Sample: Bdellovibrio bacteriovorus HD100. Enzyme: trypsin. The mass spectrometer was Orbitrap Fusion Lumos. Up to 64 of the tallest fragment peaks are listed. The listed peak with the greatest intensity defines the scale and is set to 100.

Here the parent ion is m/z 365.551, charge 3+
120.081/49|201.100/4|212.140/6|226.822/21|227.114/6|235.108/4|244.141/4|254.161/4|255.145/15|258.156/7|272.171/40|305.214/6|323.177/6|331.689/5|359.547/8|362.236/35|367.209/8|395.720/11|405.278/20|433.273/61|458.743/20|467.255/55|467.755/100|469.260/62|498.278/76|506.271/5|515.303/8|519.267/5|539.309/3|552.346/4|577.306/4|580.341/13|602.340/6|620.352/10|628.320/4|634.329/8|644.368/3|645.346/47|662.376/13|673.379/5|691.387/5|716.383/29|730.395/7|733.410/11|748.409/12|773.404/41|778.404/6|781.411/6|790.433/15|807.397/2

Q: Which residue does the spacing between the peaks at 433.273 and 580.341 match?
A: Observed 147.068, residue mass 147.068, matched to phenylalanine (F).

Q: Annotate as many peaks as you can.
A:
y2 +PR 272.171
y4 +SR 515.303
y4^2+ 258.156
y5 +F 662.376
y5^2+ 331.689
y6 +A 733.410
y6^2+ 367.209
b1 +[TMTpro]-G 362.236
b2 +A 433.273
b3 +F 580.341
y2-H2O 254.161
y2-NH3 255.145
y4-NH3 498.278
y5-H2O 644.368
y5-NH3 645.346
y5-NH3^2+ 323.177
y6-NH3 716.383
a2 405.278
a3 552.346
precursor-H2O^3+ 359.547
int. FS 235.108
int. SR 244.141
imm F 120.081
whole tag 305.214

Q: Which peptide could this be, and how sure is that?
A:
  [TMTpro]-GAFSRPR: 95%

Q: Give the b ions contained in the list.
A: b1, b2 and b3.

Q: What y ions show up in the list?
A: y2, y4, y5 and y6.